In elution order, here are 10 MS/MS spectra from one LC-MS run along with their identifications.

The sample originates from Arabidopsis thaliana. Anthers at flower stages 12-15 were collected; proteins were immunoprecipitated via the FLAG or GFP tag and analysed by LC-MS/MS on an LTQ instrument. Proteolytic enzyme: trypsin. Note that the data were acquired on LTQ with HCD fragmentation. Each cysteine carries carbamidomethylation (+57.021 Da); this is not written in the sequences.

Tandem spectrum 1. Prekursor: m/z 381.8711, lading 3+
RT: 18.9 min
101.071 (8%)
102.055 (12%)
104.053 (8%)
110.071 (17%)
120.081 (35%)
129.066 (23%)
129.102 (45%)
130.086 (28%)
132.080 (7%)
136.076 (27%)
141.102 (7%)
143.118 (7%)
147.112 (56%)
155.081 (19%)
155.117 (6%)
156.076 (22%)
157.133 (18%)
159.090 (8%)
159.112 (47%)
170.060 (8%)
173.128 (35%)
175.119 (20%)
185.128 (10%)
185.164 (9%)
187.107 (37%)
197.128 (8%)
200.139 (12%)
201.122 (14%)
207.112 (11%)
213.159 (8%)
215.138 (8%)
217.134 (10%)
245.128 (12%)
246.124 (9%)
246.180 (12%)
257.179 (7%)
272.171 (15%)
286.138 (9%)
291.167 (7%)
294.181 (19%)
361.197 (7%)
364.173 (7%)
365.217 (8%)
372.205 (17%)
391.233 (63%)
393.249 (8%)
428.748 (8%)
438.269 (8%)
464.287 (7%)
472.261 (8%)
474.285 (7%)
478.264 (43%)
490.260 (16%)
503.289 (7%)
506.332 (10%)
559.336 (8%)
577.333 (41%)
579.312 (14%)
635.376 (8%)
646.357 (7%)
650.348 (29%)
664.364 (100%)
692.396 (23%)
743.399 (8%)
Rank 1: EASLDDLKPR
Confidence: 0.90
Identified fragments:
102.055 a1
175.119 y1
257.179 y4 2+
272.171 y2
372.205 y6 2+
428.748 y7 2+
472.261 y8 2+
743.399 y6

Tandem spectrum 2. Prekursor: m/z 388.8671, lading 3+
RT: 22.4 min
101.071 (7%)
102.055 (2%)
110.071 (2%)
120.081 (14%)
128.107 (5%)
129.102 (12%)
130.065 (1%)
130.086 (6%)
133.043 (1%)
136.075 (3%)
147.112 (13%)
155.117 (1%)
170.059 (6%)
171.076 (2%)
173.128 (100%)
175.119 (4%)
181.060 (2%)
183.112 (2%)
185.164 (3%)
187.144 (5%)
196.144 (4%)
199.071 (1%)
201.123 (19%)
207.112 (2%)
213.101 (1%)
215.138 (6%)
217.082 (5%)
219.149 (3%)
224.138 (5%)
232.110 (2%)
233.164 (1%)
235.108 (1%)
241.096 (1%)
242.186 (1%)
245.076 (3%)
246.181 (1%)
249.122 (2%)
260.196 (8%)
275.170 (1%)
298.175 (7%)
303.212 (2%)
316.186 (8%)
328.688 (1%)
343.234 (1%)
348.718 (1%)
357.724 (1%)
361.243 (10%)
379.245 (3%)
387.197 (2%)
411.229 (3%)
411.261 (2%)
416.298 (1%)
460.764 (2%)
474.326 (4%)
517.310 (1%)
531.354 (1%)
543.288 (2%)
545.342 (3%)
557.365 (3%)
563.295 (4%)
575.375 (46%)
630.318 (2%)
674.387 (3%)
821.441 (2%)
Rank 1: DEVFEEIKR
Confidence: 0.90
Identified fragments:
102.055 immonium E
120.081 immonium F
175.119 y1
217.082 a2
245.076 b2
303.212 y2
328.688 y5-H2O 2+
411.229 y6 2+
416.298 y3
460.764 y7 2+
545.342 y4
674.387 y5
821.441 y6

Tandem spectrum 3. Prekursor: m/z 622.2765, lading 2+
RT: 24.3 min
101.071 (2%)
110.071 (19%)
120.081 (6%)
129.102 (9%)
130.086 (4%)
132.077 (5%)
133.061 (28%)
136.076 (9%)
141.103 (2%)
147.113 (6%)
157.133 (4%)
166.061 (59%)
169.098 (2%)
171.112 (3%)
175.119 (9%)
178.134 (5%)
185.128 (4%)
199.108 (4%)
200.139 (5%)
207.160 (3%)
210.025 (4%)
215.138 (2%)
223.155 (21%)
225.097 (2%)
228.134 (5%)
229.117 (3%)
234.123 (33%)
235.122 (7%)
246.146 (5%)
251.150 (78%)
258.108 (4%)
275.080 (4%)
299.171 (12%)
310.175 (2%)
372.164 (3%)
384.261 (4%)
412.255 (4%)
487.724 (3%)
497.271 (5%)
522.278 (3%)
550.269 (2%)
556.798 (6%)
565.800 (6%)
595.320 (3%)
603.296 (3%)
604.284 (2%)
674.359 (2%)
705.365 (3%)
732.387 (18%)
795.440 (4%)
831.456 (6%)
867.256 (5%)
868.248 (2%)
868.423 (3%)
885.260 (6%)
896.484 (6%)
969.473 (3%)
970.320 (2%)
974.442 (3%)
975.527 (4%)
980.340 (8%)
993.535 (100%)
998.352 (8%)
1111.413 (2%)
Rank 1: NCTYGDLAAMK
Confidence: 0.90
Identified fragments:
129.102 y1-H2O
130.086 y1-NH3
136.076 immonium Y
147.113 y1
275.080 b2
705.365 y7
868.423 y8
969.473 y9

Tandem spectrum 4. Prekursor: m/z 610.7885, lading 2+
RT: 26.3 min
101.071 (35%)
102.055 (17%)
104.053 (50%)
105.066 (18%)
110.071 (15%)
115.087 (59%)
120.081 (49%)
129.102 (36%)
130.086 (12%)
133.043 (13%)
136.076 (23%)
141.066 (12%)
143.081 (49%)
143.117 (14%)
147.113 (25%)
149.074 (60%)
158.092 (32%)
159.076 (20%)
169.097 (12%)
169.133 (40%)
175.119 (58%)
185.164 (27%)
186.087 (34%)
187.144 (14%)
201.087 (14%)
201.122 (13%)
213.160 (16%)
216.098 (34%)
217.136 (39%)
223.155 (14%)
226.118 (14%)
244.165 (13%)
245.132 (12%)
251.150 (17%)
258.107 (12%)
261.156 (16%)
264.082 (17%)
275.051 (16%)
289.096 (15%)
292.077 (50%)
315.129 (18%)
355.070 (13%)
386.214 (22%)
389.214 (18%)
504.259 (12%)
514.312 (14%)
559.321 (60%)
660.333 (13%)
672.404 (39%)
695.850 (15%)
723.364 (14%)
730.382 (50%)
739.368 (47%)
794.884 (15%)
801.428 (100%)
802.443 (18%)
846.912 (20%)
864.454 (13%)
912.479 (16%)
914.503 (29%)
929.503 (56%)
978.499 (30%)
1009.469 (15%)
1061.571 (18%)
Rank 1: MCQELGLVDR
Confidence: 0.90
Identified fragments:
101.071 immonium Q
102.055 immonium E
104.053 immonium M
133.043 immonium C(cam)
158.092 y1-NH3
175.119 y1
264.082 a2
292.077 b2
389.214 y3
559.321 y5
672.404 y6
912.479 y8-NH3
929.503 y8

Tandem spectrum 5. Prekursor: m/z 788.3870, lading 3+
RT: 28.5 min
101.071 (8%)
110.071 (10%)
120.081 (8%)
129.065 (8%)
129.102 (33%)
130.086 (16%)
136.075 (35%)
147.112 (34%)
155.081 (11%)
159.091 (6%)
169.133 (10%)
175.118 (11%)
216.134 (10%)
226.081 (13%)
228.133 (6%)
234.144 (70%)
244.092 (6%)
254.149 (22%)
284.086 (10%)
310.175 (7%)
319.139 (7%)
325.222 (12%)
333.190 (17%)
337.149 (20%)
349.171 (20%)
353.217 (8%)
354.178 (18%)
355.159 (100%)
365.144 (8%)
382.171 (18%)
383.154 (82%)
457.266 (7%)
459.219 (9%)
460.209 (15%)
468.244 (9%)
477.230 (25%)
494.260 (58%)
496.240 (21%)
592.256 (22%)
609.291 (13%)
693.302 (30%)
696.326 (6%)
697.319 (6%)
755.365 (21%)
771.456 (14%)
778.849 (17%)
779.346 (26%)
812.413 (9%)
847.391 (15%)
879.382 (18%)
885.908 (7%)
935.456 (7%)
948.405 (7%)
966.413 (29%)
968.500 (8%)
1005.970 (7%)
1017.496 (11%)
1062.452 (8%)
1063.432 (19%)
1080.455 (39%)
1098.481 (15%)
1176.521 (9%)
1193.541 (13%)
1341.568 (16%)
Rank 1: VPGVTQTEVGYSQGITHDPSYK
Confidence: 0.90
Identified fragments:
101.071 immonium Q
110.071 immonium H
129.102 y1-H2O
130.086 y1-NH3
136.075 immonium Y
147.112 y1
169.133 a2
254.149 b3
310.175 y2
325.222 a4
353.217 b4
477.230 y4-NH3
494.260 y4
592.256 y5-NH3
609.291 y5
755.365 y21 3+
812.413 b8
847.391 y7
935.456 b18 2+
968.500 b10
1005.970 y18 2+
1017.496 y9

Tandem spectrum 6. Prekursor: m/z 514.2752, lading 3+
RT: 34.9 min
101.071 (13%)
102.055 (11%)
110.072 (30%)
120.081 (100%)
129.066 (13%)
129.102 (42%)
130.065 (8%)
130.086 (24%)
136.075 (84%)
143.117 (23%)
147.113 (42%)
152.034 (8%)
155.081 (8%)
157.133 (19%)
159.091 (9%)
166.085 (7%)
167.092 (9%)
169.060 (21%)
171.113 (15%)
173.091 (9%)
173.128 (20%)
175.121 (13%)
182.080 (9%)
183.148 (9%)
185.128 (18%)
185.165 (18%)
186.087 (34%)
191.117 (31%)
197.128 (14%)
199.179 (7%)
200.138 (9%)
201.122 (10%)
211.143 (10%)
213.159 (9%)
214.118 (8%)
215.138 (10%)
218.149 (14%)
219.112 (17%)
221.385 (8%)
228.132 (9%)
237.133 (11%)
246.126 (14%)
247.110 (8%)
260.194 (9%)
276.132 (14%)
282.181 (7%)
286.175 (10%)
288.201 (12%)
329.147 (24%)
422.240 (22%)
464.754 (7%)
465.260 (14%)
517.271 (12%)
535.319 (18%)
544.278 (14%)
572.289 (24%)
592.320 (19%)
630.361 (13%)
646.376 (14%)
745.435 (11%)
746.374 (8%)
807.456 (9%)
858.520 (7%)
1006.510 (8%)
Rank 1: GQIVHNDELLGFAK
Confidence: 0.90
Identified fragments:
101.071 immonium Q
102.055 immonium E
110.072 immonium H
120.081 immonium F
129.102 y1-H2O
130.086 y1-NH3
147.113 y1
169.060 b2-NH3
186.087 b2
200.138 y2-H2O
201.122 y2-NH3
218.149 y2
276.132 internal GFA
422.240 y4
535.319 y5
572.289 y10 2+
1006.510 b9

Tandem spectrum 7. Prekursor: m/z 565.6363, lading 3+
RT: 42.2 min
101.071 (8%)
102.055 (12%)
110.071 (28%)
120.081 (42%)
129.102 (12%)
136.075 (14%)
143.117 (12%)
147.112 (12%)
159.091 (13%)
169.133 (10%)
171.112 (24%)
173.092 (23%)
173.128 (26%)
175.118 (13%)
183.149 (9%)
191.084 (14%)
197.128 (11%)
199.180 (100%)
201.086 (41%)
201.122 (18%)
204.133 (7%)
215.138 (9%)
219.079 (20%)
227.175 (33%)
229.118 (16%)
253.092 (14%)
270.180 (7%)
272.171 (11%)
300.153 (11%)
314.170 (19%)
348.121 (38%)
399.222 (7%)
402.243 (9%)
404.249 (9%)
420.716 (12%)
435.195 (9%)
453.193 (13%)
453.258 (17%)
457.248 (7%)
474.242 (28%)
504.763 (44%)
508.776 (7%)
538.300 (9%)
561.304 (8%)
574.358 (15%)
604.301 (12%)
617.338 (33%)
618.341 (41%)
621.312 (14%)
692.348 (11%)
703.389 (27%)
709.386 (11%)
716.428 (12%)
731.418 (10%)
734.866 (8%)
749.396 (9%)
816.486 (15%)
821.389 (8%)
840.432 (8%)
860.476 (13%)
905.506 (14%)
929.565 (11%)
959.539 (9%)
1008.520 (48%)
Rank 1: LLSMEIPAHVSDNLR
Confidence: 0.99
Identified fragments:
102.055 immonium E
110.071 immonium H
175.118 y1
199.180 a2
227.175 b2
348.121 internal SME
402.243 y3
420.716 y7 2+
504.763 y9 2+
561.304 y10 2+
604.301 y5
734.866 y13 2+
840.432 y7
1008.520 y9

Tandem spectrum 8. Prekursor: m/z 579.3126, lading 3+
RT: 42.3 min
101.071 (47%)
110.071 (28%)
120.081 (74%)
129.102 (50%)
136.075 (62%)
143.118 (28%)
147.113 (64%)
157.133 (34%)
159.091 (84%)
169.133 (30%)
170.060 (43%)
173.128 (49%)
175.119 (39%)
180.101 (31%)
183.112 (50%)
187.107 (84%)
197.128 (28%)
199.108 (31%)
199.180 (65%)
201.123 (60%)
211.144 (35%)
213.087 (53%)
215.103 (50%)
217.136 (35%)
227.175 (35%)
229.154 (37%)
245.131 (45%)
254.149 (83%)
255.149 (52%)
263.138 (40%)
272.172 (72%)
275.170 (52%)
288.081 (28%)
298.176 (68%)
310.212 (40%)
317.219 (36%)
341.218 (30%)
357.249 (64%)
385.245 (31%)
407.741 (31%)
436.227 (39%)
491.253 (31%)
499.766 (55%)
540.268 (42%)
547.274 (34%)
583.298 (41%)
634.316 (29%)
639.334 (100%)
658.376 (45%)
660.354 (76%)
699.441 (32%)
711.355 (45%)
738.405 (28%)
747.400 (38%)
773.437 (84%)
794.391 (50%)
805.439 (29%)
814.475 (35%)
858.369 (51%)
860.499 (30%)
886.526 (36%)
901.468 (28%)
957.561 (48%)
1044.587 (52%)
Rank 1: VPLVDDVPDNGNLIGAK
Confidence: 0.90
Identified fragments:
129.102 y1-H2O
147.113 y1
169.133 a2
197.128 b2
201.123 y2-NH3
275.170 y3
310.212 b3
491.253 y10-NH3 2+
499.766 y10 2+
639.334 b6
738.405 b7
901.468 y9
Apparently also in the isolation window: ISALLIDDGLK (2+, m/z 579.34): y3 317.219, b4 385.245, y5 547.274, y6 660.354, y7 773.437, y8 886.526, y9 957.561, y10 1044.587

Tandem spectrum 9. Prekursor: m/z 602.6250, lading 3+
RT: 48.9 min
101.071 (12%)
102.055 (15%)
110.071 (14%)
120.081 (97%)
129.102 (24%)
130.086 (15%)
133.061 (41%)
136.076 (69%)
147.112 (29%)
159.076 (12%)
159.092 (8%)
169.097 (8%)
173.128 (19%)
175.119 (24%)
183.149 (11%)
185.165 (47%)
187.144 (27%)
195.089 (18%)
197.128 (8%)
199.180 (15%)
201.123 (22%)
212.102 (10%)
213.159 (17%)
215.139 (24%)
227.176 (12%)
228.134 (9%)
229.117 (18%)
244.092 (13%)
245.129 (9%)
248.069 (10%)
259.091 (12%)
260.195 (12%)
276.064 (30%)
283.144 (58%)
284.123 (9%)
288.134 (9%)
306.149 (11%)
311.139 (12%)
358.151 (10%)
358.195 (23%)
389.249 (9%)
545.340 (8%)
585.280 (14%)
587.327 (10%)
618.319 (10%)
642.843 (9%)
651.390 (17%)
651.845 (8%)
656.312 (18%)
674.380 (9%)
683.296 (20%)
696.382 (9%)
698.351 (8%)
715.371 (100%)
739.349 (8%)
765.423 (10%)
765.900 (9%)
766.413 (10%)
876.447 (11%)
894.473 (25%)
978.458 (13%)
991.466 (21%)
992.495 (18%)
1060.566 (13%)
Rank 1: DCVEELGDTLEELRK
Confidence: 0.90
Identified fragments:
102.055 immonium E
129.102 y1-H2O
130.086 y1-NH3
147.112 y1
248.069 a2
276.064 b2
545.340 y4
587.327 y10 2+
642.843 y11-H2O 2+
651.845 y11 2+
674.380 y5
765.900 y13 2+
1060.566 y9

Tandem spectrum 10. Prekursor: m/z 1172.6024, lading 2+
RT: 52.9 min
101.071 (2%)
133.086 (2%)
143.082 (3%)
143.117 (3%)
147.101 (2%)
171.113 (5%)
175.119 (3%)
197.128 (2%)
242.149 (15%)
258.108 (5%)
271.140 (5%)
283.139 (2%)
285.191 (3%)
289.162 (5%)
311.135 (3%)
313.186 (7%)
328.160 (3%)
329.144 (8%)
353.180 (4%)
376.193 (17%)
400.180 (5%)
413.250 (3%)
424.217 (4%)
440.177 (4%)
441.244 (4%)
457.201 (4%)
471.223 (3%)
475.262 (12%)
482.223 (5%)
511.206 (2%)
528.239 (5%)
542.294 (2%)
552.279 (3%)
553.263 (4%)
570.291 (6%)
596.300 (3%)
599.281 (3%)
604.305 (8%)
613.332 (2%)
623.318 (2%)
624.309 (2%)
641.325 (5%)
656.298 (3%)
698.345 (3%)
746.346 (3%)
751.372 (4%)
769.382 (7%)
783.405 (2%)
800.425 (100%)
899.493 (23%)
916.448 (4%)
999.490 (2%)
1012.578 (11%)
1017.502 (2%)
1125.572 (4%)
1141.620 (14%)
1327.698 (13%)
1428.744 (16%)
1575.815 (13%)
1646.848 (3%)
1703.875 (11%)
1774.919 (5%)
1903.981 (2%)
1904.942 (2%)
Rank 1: GIAAQEAGAFTWEIVPVEVSGGR
Confidence: 0.99
Identified fragments:
101.071 immonium Q
143.082 internal AA
143.117 a2
171.113 b2
175.119 y1
197.128 internal VP
242.149 b3
258.108 internal QE
271.140 internal AAQ
285.191 a4
289.162 y3
311.135 internal AQE-H2O
313.186 b4
329.144 internal AQE
376.193 y4
400.180 internal AAQE
413.250 a5
424.217 b5-NH3
441.244 b5
475.262 y5
542.294 a6
552.279 b6-H2O
553.263 b6-NH3
570.291 b6
604.305 y6
613.332 a7
623.318 b7-H2O
641.325 b7
698.345 b8
751.372 b9-H2O
769.382 b9
783.405 y8-NH3
800.425 y8
899.493 y9
916.448 b10
999.490 b11-H2O
1012.578 y10
1017.502 b11
1141.620 y11
1327.698 y12
1428.744 y13
1575.815 y14
1646.848 y15
1703.875 y16
1774.919 y17